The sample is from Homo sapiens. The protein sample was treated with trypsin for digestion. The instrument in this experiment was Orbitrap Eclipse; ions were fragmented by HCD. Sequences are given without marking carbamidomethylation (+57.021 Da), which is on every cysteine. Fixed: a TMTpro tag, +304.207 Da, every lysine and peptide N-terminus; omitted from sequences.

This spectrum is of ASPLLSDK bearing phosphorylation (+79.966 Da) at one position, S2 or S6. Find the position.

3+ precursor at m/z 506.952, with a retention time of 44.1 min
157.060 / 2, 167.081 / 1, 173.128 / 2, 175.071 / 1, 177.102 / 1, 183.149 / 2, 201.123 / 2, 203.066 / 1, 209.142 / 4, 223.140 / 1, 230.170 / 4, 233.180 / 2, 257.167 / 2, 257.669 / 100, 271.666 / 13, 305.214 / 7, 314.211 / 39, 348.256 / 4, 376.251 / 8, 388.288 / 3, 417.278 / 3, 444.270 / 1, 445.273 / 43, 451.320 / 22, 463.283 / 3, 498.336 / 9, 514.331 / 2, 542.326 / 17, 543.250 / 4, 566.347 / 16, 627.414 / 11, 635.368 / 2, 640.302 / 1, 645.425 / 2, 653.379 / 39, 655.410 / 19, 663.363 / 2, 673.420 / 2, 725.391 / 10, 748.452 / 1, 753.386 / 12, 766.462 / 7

The modified residue is S2: AS[Phospho]PLLSDK. There is a fit between y3 at 653.379, b4 at 753.386 and y4 at 766.462 and S2, and none between y3 at 653.379, b4 at 753.386 and y4 at 766.462 and S6.

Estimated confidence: very high, 99%
Fragment matches:
ion	m/z
y1	451.320
y2	566.347
y3	653.379
y4	766.462
b1	376.251
b2	543.250
b3	640.302
b4	753.386
y3-H2O	635.368
y4-H2O	748.452
b2-H3PO4	445.273
b3-H3PO4	542.326
b4-H3PO4	655.410
a1	348.256
a4	725.391
internal-LS-CO	173.128
internal-SD-CO	175.071
internal-LS	201.123
internal-SD	203.066
intact tag	305.214